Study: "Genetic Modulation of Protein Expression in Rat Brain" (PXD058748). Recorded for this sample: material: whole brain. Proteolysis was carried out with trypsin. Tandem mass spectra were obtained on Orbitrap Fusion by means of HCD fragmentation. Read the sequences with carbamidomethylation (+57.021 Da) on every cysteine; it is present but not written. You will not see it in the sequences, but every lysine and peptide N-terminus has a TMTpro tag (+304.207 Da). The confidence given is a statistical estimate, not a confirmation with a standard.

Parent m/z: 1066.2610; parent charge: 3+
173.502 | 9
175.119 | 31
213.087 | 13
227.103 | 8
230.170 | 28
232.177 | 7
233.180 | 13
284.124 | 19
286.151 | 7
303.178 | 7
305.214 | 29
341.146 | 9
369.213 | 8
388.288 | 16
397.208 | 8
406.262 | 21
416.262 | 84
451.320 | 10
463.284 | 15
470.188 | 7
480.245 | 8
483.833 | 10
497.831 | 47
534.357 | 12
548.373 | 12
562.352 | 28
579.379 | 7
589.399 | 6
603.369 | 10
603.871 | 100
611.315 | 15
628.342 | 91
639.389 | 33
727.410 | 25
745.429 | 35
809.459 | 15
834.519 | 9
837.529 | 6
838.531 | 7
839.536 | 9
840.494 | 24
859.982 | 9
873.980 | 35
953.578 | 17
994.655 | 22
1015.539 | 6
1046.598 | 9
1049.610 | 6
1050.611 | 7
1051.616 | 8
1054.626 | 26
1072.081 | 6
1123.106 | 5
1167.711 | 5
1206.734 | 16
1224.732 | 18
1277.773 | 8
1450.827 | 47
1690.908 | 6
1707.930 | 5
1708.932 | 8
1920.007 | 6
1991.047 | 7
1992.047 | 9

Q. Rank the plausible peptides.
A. TGVKPDAPDQEPEGLTLLVPDIQR, 99%

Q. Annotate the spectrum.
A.
m/z 175.119: y1
m/z 213.087: int PD
m/z 227.103: int EP
m/z 284.124: int PDA
m/z 286.151: y2-NH3
m/z 303.178: y2
m/z 305.214: cleaved tag
m/z 341.146: int PDQ
m/z 397.208: int PEGL
m/z 406.262: b1
m/z 416.262: y3
m/z 463.284: b2
m/z 470.188: int PDQE
m/z 497.831: b4++
m/z 534.357: a3
m/z 562.352: b3
m/z 589.399: int GVK
m/z 603.871: b6++
m/z 611.315: y5-NH3
m/z 628.342: y5
m/z 639.389: b7++
m/z 727.410: y6
m/z 745.429: b9++
m/z 809.459: b10++
m/z 840.494: y7
m/z 873.980: b11++
m/z 953.578: y8
m/z 994.655: b4
m/z 1015.539: b14++
m/z 1054.626: y9
m/z 1072.081: b15++
m/z 1167.711: y10
m/z 1206.734: b6
m/z 1224.732: y11
m/z 1277.773: b7
m/z 1450.827: y13
m/z 1690.908: y15-NH3
m/z 1707.930: y15
m/z 1708.932: y15 isotope
m/z 1920.007: y17
m/z 1991.047: y18
m/z 1992.047: y18 isotope

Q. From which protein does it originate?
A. Dual E2 ubiquitin-conjugating enzyme/E3 ubiquitin-protein ligase BIRC6 (Birc6, A0A0G2JZ53), residues 4552 to 4575.

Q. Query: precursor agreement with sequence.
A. The calculated m/z comes out at 1066.2618, for an error of -0.8 ppm.